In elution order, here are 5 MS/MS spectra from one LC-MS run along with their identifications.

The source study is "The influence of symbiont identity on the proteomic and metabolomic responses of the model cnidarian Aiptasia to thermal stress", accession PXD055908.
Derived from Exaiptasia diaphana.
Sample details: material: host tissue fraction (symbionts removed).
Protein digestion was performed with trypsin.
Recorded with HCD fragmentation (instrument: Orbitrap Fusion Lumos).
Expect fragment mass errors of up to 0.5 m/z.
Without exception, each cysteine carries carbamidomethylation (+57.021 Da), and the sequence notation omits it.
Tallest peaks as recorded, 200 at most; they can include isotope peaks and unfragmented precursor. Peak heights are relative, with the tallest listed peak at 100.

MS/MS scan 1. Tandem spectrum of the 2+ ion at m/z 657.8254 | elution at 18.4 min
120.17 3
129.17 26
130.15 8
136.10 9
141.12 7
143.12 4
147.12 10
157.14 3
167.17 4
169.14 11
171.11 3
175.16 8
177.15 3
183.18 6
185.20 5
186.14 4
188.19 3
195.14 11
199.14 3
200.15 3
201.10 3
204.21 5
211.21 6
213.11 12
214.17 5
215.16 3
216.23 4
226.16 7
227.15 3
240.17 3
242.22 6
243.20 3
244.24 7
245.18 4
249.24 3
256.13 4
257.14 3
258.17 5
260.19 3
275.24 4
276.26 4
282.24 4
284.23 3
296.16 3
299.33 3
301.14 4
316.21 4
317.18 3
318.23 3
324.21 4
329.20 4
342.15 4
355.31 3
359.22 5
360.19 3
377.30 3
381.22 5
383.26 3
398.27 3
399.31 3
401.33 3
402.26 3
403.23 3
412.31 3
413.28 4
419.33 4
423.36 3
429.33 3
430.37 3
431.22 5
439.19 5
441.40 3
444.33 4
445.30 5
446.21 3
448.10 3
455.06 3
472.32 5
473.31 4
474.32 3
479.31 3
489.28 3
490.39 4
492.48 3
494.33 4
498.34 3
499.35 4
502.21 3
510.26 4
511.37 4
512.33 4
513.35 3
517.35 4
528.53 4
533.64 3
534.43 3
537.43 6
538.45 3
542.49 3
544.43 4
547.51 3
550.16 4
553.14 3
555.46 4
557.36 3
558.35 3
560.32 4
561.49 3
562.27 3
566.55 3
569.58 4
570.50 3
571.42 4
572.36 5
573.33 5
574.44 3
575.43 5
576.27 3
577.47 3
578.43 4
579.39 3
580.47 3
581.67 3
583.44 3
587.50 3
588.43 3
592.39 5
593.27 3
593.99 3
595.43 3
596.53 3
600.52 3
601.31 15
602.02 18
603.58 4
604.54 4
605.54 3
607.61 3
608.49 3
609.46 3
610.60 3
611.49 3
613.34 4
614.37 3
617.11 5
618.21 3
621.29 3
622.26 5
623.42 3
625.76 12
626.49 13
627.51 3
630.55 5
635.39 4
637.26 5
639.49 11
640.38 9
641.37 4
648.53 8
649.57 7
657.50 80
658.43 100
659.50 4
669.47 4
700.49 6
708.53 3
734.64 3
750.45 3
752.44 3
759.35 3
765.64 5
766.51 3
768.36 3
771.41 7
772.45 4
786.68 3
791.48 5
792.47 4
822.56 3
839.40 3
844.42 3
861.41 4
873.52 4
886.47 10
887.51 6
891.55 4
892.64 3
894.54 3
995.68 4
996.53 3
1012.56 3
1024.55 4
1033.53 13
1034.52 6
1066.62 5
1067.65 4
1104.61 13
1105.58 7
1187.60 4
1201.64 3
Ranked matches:
1) IPAFDASNSHGAK | 0.98
Cleavages seen: 10 of 12; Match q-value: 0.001; Residues the ladder does not order: A6-S7, G11-A12
Peak assignments: 129.17 -> y1-H2O | 601.31 -> y12(2+) | 1033.53 -> y10 | 1104.61 -> y11 | 147.12 -> y1 | 886.47 -> y9 | 648.53 -> p-H2O(2+) | 771.41 -> y8 | 1105.58 -> y11 iso1 | 211.21 -> b2 | 887.51 -> y9 iso1 | 1034.52 -> y10 iso1 | 183.18 -> a2 | 275.24 -> y3 | 499.35 -> y5 | 772.45 -> y8 iso1 | 613.34 -> y6 | 282.24 -> b3 | 1201.64 -> y12 | 200.15 -> y2-H2O | 120.17 -> imm(F) | 412.31 -> y4 | 429.33 -> b4 | 401.33 -> a4

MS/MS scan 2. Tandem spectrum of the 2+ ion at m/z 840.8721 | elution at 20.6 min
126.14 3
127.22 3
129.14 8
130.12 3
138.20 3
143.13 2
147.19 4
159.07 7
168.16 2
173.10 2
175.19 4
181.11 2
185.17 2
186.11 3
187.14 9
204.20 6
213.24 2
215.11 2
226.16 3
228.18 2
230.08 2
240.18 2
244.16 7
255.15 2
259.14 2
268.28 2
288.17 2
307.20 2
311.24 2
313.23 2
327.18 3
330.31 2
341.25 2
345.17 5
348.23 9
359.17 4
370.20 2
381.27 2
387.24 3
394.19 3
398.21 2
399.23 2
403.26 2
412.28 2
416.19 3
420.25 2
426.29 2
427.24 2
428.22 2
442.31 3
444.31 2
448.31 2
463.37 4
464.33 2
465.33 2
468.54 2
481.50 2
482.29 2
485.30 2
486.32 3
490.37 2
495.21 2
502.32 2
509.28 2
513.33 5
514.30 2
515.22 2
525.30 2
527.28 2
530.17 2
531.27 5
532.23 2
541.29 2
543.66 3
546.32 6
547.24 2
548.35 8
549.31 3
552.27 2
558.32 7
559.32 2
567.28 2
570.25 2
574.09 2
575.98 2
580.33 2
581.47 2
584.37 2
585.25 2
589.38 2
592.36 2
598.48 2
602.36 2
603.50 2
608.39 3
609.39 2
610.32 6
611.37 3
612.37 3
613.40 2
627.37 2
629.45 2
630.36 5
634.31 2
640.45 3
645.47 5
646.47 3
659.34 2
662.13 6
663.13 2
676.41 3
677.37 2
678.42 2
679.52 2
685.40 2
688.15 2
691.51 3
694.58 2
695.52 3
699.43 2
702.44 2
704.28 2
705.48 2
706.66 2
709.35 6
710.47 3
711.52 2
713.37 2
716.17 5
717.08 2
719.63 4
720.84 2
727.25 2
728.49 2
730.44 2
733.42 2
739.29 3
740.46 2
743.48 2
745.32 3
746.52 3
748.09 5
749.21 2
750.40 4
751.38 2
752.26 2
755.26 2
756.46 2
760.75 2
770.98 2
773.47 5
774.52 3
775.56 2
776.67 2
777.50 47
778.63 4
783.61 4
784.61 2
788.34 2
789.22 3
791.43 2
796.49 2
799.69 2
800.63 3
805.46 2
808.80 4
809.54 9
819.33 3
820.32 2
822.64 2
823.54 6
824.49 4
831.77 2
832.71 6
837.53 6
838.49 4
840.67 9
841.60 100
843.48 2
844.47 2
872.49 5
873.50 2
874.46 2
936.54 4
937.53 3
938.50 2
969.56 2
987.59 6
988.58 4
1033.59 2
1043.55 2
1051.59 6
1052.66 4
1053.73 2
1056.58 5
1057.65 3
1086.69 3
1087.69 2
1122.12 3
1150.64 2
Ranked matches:
1) DAGDGDVDVKVM(ox)DGSGK | 0.99
Cleavages seen: 14 of 16; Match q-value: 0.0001; Residues the ladder does not order: D1-A2, G14-S15
Peak assignments: 187.14 -> b2 | 348.23 -> y4 | 129.14 -> y1-H2O | 159.07 -> a2 | 244.16 -> b3 | 204.20 -> y2 | 1051.59 -> y10 | 837.53 -> y8 | 709.35 -> y7 | 662.13 -> y13(2+) | 610.32 -> y6 | 531.27 -> b6 | 630.36 -> b7 | 748.09 -> y15(2+) | 513.33 -> b6-H2O | 359.17 -> b4 | 936.54 -> y9 | 463.37 -> y5 | 147.19 -> y1 | 838.49 -> y8 iso1 | 1052.66 -> y10 iso1 | 745.32 -> b8 | 416.19 -> b5 | 937.53 -> y9 iso1 | 710.47 -> y7 iso1 | 611.37 -> y6 iso1 | 226.16 -> b3-H2O | 532.23 -> b6 iso1 | 1150.64 -> y11 | 514.30 -> b6-H2O iso1 | 1033.59 -> y10-H2O | 398.21 -> b5-H2O | 464.33 -> y5 iso1

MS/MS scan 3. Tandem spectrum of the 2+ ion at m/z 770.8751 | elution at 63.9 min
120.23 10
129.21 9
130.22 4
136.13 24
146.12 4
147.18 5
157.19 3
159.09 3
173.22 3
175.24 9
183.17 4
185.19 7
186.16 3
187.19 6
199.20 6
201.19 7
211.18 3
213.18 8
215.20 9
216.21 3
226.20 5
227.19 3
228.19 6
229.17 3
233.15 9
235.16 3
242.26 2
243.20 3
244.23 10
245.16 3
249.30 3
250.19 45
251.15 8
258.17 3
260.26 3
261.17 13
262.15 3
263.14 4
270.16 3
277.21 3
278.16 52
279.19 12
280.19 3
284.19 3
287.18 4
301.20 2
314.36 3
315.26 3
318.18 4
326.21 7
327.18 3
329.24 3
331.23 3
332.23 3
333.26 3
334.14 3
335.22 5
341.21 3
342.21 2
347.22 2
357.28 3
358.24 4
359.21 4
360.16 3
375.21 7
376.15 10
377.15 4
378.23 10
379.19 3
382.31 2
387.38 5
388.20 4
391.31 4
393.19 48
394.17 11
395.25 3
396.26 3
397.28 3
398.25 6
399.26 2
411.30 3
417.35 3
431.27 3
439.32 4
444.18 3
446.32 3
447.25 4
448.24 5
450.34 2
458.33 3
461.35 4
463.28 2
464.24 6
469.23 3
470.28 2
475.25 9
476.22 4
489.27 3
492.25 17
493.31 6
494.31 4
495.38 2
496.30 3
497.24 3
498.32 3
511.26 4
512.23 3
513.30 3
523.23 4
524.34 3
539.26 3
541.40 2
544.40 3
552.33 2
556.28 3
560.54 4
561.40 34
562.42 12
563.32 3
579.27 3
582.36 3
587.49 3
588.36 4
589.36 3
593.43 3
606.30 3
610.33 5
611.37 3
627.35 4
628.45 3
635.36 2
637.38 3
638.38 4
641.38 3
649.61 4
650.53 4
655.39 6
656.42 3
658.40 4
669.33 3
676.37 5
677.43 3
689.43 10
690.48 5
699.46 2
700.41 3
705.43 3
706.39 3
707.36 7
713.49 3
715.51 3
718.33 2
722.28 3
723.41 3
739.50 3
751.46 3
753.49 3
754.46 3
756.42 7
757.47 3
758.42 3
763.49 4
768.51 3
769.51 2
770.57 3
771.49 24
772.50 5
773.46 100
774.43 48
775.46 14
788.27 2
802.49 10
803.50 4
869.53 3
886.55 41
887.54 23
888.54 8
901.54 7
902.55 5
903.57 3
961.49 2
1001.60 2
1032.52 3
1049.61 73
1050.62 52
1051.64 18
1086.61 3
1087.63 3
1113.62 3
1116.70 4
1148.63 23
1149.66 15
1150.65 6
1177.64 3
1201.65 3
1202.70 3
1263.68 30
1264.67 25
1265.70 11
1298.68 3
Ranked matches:
1) NYDVYLPDLICR | 0.99
Cleavages seen: 10 of 11; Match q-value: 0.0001; Residues the ladder does not order: N1-Y2
Peak assignments: 773.46 -> y6 | 1049.61 -> y8 | 1050.62 -> y8 iso1 | 278.16 -> b2 | 393.19 -> b3 | 774.43 -> y6 iso1 | 250.19 -> a2 | 886.55 -> y7 | 561.40 -> y4 | 1263.68 -> y10 | 1264.67 -> y10 iso1 | 136.13 -> imm(Y) | 1148.63 -> y9 | 887.54 -> y7 iso1 | 492.25 -> b4 | 1149.66 -> y9 iso1 | 261.17 -> b2-NH3 | 562.42 -> y4 iso1 | 394.17 -> b3 iso1 | 376.15 -> b3-NH3 | 378.23 -> y6-H2O(2+) | 175.24 -> y1 | 475.25 -> b4-NH3 | 375.21 -> b3-H2O | 464.24 -> a4 | 493.31 -> b4 iso1 | 655.39 -> b5 | 676.37 -> y5 | 335.22 -> y2 | 448.24 -> y3 | 627.35 -> a5 | 638.38 -> b5-NH3 | 476.22 -> b4-NH3 iso1 | 658.40 -> y5-H2O | 677.43 -> y5 iso1

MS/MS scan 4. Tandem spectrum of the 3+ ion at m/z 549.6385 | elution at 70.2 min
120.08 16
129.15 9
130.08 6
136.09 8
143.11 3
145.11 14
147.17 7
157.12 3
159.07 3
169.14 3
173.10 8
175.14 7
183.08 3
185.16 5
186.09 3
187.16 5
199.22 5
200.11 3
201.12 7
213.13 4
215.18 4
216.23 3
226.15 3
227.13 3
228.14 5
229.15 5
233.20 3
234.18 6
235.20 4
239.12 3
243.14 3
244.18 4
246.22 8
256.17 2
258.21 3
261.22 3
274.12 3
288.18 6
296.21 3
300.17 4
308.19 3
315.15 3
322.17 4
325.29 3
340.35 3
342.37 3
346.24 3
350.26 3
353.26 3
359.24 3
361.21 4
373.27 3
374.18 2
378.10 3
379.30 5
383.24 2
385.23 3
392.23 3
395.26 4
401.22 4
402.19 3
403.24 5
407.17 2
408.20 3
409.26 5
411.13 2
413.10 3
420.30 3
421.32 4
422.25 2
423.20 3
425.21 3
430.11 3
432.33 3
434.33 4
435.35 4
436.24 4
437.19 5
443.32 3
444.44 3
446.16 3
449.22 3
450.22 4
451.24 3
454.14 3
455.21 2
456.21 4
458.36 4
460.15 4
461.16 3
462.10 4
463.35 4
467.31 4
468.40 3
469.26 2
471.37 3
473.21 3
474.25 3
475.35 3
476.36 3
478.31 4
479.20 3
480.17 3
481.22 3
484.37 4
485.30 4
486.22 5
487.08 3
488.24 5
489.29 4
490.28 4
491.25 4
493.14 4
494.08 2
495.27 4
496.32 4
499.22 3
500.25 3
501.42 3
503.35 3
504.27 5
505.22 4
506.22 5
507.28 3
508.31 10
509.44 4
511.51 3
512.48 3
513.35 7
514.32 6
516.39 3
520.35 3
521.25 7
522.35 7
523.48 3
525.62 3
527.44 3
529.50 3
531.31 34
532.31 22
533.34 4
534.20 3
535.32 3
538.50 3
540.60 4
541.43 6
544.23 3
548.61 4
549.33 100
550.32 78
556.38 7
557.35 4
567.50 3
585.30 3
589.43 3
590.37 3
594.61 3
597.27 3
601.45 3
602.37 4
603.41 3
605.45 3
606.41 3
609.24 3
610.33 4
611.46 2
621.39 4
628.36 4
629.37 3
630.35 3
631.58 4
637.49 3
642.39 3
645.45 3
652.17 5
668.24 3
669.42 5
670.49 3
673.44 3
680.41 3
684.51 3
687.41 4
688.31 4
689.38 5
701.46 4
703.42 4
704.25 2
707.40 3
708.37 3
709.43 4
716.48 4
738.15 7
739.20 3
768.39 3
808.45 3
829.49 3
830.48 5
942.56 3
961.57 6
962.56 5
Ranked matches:
1) TATADLLMEVLKDVK | 0.90
Cleavages seen: 8 of 14; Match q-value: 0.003; Residues the ladder does not order: T1-A2, A4-D5, E9-V10, L11-K12, D13-V14
Peak assignments: 145.11 -> a2 | 246.22 -> y2 or a3 | 173.10 -> b2 | 738.15 -> y13(2+) | 147.17 -> y1 | 961.57 -> y8 | 830.48 -> y7 | 361.21 -> y3 | 460.15 -> b5 | 602.37 -> y5 | 594.61 -> y10(2+) | 274.12 -> b3 | 256.17 -> b3-H2O

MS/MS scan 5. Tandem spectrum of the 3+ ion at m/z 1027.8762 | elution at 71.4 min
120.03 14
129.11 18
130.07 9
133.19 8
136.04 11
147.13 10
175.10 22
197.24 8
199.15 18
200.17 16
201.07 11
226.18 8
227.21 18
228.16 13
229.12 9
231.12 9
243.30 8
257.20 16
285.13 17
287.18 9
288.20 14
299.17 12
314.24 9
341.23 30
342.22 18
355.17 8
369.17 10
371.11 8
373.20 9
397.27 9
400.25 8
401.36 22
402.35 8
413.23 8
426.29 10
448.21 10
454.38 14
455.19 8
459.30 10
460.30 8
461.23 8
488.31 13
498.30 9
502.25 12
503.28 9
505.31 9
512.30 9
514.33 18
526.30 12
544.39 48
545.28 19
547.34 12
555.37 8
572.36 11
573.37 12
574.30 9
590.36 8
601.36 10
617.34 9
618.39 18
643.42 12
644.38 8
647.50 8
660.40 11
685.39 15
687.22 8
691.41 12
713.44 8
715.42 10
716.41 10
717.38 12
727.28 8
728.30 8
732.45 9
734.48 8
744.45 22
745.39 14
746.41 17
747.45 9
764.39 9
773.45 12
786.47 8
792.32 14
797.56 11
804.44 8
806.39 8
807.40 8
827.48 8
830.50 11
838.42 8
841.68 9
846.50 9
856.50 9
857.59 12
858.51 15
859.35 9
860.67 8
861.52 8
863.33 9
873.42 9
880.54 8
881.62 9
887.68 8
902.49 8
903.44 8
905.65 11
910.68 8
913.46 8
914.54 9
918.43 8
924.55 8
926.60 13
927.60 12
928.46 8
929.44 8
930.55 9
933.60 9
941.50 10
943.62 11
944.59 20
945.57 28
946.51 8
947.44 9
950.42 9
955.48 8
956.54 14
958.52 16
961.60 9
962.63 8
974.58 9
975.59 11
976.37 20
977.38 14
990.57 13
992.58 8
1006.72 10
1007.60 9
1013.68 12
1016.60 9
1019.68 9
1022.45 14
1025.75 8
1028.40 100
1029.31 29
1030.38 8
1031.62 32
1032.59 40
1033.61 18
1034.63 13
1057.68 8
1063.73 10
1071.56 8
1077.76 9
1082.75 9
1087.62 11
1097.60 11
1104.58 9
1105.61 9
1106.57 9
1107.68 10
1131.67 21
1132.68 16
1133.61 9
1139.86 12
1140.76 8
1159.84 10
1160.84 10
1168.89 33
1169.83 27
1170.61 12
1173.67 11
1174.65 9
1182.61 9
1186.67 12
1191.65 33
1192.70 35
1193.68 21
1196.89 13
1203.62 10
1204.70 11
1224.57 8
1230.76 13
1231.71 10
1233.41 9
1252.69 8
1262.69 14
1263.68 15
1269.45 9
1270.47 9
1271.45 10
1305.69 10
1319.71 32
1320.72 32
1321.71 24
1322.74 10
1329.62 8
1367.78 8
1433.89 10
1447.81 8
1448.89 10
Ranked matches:
1) LGDNFAKPLTDGVILCHVVNNLFPNSVK | 0.90
Cleavages seen: 15 of 27; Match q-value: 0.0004; Residues the ladder does not order: L1-N4, P8-L9, D11-C16, P24-V27
Peak assignments: 544.39 -> y5 | 1032.59 -> y9 | 1168.89 -> y21(2+) | 1131.67 -> y10 | 976.37 -> b18(2+) | 545.28 -> y5 iso1 | 618.39 -> b6 | 129.11 -> y1-H2O | 1033.61 -> y9 iso1 | 746.41 -> b7 | 1132.68 -> y10 iso1 | 956.54 -> b9 | 120.03 -> imm(F) | 926.60 -> b17(2+) | 1230.76 -> y11 | 691.41 -> y6 | 1139.86 -> b21(2+) | 547.34 -> b5 | 1231.71 -> y11 iso1 | 1063.73 -> y19(2+) | 147.13 -> y1 | 1082.75 -> b20(2+) | 747.45 -> b7 iso1 | 1025.75 -> b19(2+) | 1367.78 -> y12 | 400.25 -> b4 | 804.44 -> y7 | 1057.68 -> b10